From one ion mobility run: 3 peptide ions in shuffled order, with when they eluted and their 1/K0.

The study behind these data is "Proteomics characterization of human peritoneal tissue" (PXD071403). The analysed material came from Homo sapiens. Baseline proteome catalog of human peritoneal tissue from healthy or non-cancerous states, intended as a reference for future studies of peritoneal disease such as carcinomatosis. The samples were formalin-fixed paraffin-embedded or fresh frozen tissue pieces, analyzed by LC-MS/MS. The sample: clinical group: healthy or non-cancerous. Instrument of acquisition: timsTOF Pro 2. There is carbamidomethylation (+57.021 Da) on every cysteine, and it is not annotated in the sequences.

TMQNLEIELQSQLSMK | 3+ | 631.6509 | 33.2 min | 0.858
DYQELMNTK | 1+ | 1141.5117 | 17.0 min | 1.437
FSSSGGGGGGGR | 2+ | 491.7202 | 3.5 min | 0.750